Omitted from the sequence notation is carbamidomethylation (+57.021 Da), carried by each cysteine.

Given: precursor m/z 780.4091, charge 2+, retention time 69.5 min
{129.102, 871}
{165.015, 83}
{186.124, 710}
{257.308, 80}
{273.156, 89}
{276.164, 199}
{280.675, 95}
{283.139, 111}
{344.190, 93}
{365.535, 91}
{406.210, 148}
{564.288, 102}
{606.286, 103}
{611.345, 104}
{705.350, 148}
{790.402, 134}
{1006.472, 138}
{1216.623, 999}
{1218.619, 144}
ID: ASGKPLSELAAEMQK
Posterior probability: 90%
Modified residues: none; Chemical formula: C66H114N18O23S; Error: +0.7 ppm; Matched intensity: 58%; Cleavages seen: 5 of 14; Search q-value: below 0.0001; Protein: Phosphoglucosamine mutase (glmM, A0ABN3ZIP0); Protein positions: 354-368; Species: Bacillus atrophaeus; Precursor neutral mass: 1558.804 Da; Residues whose order the peaks leave open: A1-K4, P5-L6, S7-E8, L9-A10, A11-E12, M13-K15
Ions assigned:
{129.102, 871} = y1-H2O
{165.015, 83} = ?
{186.124, 710} = ?
{257.308, 80} = ?
{273.156, 89} = internal SGK
{276.164, 199} = ?
{280.675, 95} = ?
{283.139, 111} = ?
{344.190, 93} = b4
{365.535, 91} = ?
{406.210, 148} = y3
{564.288, 102} = ?
{606.286, 103} = y5
{611.345, 104} = ?
{705.350, 148} = ?
{790.402, 134} = y7
{1006.472, 138} = y9
{1216.623, 999} = y11
{1218.619, 144} = ?

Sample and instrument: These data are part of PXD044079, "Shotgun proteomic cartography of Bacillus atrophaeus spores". Source species: Bacillus atrophaeus ATCC 9372. Recorded for this sample: strain: ATCC 9372; material: spores; extract: SDS-PAGE single band, trypsin digest. The proteins underwent trypsin digestion. Acquired on Q Exactive HF.